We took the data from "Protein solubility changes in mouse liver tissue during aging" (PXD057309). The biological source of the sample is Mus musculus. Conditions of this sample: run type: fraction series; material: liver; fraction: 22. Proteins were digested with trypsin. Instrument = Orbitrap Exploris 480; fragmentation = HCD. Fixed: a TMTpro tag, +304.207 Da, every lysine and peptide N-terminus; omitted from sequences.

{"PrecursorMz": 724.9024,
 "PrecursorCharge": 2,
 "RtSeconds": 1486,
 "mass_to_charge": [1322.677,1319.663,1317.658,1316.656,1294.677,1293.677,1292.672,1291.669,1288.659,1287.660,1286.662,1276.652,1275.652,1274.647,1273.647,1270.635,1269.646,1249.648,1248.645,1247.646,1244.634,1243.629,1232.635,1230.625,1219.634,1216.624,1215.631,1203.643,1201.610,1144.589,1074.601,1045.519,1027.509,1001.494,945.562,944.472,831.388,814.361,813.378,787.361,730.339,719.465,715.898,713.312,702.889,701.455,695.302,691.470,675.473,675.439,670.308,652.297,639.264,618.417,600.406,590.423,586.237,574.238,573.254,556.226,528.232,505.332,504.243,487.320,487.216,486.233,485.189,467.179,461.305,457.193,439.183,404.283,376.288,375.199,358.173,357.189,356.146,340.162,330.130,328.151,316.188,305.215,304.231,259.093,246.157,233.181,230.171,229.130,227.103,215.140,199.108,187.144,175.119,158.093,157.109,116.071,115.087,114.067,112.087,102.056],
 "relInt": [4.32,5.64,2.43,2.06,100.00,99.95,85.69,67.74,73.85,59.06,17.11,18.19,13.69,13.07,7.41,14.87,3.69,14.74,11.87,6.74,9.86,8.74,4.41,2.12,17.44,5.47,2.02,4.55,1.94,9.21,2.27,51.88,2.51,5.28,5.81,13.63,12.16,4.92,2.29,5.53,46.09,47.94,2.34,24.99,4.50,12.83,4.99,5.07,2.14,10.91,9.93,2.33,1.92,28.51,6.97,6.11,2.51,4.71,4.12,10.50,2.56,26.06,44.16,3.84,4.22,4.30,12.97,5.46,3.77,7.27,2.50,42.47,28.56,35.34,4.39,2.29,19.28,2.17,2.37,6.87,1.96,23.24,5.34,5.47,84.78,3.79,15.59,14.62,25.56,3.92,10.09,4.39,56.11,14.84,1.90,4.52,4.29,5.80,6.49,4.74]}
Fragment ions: 175.12 y1 +R | 246.16 y2 +A | 375.20 y3 +E | 504.24 y4 +E | 730.34 y6 +PE | 831.39 y7 +T | 944.47 y8 +L | 1045.52 y9 +T | 404.28 b1 +V | 505.33 b2 +T | 618.42 b3 +L | 719.47 b4 +T | 945.56 b6 +PE | 1074.60 b7 +E | 1203.64 b8 +E | 157.11 y1-H2O | 158.09 y1-NH3 | 229.13 y2-NH3 | 357.19 y3-H2O | 358.17 y3-NH3 | 486.23 y4-H2O | 487.22 y4-NH3 | 713.31 y6-NH3 | 813.38 y7-H2O | 814.36 y7-NH3 | 1027.51 y9-H2O | 487.32 b2-H2O | 600.41 b3-H2O | 701.46 b4-H2O | 376.29 a1 | 590.42 a3 | 691.47 a4 | 715.90 parent-H2O++ | 187.14 internal-TL-CO | 199.11 internal-TP | 215.14 internal-TL | 227.10 internal-PE | 259.09 internal-EE | 316.19 internal-TLT | 328.15 internal-TPE | 330.13 internal-EEA | 356.15 internal-PEE | 457.19 internal-TPEE | 485.19 internal-PEEE | 556.23 internal-PEEEA | 102.06 imm. E | 112.09 imm. R-NH3 | 305.22 cleaved tag
First choice: VTLTPEEEAR
Confidence in the match: very high, 99%
PTMs: only the fixed ones; Elemental formula: C56[13C]7H106N14[15N]2O22; Error: +4.1 ppm; Intensity explained: 50%; Cleavages seen: 8 of 9; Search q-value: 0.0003; Species: Mus musculus; Neutral mass: 1447.790 Da; Residues whose order the peaks leave open: P5-E6